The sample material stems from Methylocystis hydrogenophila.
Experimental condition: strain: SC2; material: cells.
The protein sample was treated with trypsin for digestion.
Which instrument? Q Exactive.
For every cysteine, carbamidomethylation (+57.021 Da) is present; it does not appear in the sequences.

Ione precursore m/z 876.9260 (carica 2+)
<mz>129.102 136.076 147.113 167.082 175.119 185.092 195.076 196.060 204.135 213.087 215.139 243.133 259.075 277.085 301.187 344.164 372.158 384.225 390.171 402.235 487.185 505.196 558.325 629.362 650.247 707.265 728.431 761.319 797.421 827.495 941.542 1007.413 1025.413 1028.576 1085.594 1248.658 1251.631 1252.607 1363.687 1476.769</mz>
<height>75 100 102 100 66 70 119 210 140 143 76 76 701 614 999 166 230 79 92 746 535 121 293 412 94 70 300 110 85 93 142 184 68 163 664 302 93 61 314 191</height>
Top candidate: EM(+15.99)IDYGSNVVAGVTPGK
Estimated probability: 99%
Calculated monoisotopic mass: 1751.8400 Da; Mass error: -1.5 ppm; Share of listed intensity explained: 86%; Bonds covered: 14 of 16; Neutral mass: 1751.837 Da; Order taken from the database: E1-M2, G12-V13
Peak assignments:
y1	147.113
y2	204.135
y3	301.187
y4	402.235
y6	558.325
y7	629.362
y8	728.431
y9	827.495
y10	941.542
y11	1028.576
y12	1085.594
y13	1248.658
y14	1363.687
y15	1476.769
b2	277.085
b3	390.171
b4	505.196
y1-H2O	129.102
y4-H2O	384.225
b2-CH4SO	213.087
b2-H2O	259.075
b3-H2O	372.158
b4-H2O	487.185
b5-H2O	650.247
b6-H2O	707.265
b9-H2O	1007.413
imm. Y	136.076